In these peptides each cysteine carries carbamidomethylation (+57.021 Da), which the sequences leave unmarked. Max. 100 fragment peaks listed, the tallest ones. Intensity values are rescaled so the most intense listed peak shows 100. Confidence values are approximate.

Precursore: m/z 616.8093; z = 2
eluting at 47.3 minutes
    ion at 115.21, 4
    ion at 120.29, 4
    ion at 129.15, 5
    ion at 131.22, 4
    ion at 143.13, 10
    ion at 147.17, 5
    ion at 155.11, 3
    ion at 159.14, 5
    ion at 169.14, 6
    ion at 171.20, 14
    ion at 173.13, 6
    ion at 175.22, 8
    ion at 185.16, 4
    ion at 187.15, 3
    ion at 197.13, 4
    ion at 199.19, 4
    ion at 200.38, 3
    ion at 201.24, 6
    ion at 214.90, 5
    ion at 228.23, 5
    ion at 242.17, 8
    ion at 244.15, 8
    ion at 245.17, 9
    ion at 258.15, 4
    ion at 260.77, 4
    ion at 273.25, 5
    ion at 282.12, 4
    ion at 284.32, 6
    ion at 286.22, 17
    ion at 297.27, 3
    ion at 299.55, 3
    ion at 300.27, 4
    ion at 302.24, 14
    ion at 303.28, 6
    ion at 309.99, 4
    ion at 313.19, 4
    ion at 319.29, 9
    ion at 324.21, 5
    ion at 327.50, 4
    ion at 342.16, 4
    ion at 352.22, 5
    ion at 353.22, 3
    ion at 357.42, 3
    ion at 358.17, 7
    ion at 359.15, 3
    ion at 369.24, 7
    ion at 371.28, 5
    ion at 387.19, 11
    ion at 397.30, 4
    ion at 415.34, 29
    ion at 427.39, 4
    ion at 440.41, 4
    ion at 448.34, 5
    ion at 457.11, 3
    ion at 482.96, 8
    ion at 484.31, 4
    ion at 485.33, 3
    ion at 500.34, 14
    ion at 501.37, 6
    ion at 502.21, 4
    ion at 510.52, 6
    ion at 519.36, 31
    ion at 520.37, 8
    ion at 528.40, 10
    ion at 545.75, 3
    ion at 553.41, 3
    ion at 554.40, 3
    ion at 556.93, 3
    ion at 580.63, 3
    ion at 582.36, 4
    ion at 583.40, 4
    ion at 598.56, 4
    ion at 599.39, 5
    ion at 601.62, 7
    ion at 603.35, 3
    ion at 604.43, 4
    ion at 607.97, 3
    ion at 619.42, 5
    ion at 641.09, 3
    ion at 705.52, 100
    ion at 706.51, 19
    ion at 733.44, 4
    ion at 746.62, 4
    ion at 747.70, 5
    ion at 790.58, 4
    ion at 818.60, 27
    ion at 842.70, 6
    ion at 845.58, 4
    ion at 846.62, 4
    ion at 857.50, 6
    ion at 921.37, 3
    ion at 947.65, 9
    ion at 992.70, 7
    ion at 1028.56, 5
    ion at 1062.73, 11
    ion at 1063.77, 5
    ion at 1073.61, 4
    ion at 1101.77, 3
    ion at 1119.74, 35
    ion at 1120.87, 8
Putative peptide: IGDEISVAEGSR [0.99]
Calculated mass: 1231.6044 Da
Matched intensity: 54%
Species: Deinococcus radiodurans
Neutral mass: 1231.604 Da
Peaks accounted for:
- a(2), 143.13
- b(2), 171.20
- y(1), 175.22
- y(2)-17, 245.17
- b(3), 286.22
- y(3)-17, 302.24
- y(3), 319.29
- a(4), 387.19
- b(4)-18, 397.30
- b(4), 415.34
- y(4), 448.34
- a(5), 500.34
- y(5), 519.36
- y(5) 13C, 520.37
- b(5), 528.40
- y(7), 705.52
- y(7) 13C, 706.51
- y(8), 818.60
- y(9), 947.65
- y(10), 1062.73
- y(10) 13C, 1063.77
- y(11), 1119.74
- y(11) 13C, 1120.87

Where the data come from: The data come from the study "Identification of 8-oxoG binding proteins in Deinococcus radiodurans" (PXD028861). This sample is of Deinococcus radiodurans R1 = ATCC 13939 = DSM 20539 origin. Sample details: strain: R1 (ATCC 13939); material: whole-cell lysate; genotype: wild type; treatment: 8-oxoG-modified RNA bait; medium: TGY; time: harvested at OD600 0.8; extract: RNA affinity pull-down eluate. Protein digestion was performed with trypsin. Fragmentation type: HCD. Fragments were measured at unit resolution, so match them within 0.5 m/z.